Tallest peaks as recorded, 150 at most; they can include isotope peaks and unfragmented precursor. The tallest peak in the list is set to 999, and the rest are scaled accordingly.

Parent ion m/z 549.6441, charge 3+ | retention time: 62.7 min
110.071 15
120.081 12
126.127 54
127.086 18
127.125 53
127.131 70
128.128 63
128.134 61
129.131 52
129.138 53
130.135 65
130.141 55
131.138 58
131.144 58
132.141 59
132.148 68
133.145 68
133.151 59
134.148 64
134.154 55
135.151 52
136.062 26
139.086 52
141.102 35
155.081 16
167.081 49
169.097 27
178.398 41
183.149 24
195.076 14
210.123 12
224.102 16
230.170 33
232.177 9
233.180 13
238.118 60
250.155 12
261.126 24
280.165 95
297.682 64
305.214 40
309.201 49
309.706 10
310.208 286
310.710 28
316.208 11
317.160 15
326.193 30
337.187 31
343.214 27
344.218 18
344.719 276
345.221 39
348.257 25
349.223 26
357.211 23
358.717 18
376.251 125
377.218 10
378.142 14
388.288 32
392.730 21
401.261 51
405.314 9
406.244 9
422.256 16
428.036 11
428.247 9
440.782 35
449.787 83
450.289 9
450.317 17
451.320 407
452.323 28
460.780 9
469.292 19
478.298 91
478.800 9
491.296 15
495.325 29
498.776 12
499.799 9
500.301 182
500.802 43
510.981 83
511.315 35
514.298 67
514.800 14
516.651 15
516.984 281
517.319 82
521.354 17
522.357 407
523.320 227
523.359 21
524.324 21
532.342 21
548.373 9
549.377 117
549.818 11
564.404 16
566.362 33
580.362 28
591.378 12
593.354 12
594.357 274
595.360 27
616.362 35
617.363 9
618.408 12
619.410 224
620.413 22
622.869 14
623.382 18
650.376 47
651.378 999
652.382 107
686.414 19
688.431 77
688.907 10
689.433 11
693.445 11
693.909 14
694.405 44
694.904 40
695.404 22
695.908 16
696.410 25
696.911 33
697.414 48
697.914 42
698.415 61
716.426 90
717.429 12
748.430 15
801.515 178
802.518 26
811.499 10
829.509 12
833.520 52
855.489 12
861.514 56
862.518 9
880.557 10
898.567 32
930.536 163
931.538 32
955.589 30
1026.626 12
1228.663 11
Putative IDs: {"(tmtpro)-AFAGPLS(ph)PAK(tmtpro)": "99%"}
Modifications: a TMTpro tag on the N-terminus, phosphorylation on S7 and a TMTpro tag on K10
Chemical formula: C61[13C]14H122N13[15N]4O21P
Monoisotopic mass: 1645.9090 Da
Backbone bonds with an ion: 9 of 9
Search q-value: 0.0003
Observed mass: 1645.910 Da
Annotation: 120.081 = imm(F), 126.127 = reporter ion, 127.086 = int(GP-CO), 127.125 = reporter ion, 127.131 = reporter ion, 128.128 = reporter ion, 128.134 = reporter ion, 129.131 = reporter ion, 129.138 = reporter ion, 130.135 = reporter ion, 130.141 = reporter ion, 131.138 = reporter ion, 131.144 = reporter ion, 132.141 = reporter ion, 132.148 = reporter ion, 133.145 = reporter ion, 133.151 = reporter ion, 134.148 = reporter ion, 134.154 = reporter ion, 135.151 = reporter ion, 141.102 = int(PA-CO), 155.081 = int(GP), 169.097 = int(PA), 305.214 = cleaved tag, 310.208 = y(3)++, 310.710 = y(3)++ isotope, 344.719 = y(4)-H3PO4++, 345.221 = y(4)-H3PO4++ isotope, 348.257 = a(1), 376.251 = b(1), 378.142 = int(PLS(ph)), 401.261 = y(5)-H3PO4++, 449.787 = y(6)-H3PO4++, 450.289 = y(6)-H3PO4++ isotope, 451.320 = y(1), 452.323 = y(1) isotope, 478.298 = y(7)-H3PO4++, 478.800 = y(7)-H3PO4++ isotope, 495.325 = a(2), 498.776 = y(6)++, 516.984 = prec-H3PO4+++, 517.319 = prec-H3PO4+++ isotope, 522.357 = y(2), 523.320 = b(2), 523.359 = y(2) isotope, 524.324 = b(2) isotope, 566.362 = a(3), 594.357 = b(3), 595.360 = b(3) isotope, 619.410 = y(3), 620.413 = y(3) isotope, 623.382 = a(4), 651.378 = b(4), 652.382 = b(4) isotope, 688.431 = y(4)-H3PO4, 689.433 = y(4)-H3PO4 isotope, 748.430 = b(5), 801.515 = y(5)-H3PO4, 802.518 = y(5)-H3PO4 isotope, 833.520 = a(6), 861.514 = b(6), 862.518 = b(6) isotope, 898.567 = y(6)-H3PO4, 930.536 = b(7)-H3PO4, 931.538 = b(7)-H3PO4 isotope, 955.589 = y(7)-H3PO4, 1026.626 = y(8)-H3PO4

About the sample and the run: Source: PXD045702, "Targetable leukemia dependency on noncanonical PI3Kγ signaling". The sample analysed here came from Homo sapiens. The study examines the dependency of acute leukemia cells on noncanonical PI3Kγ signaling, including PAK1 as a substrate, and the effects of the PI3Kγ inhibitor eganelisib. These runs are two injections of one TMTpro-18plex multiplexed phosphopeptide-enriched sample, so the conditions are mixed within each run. The sample: extract: phosphopeptide enrichment (Fe-NTA). Digestion of the proteins employed trypsin. Instrument: Orbitrap Fusion Lumos; fragmentation: HCD.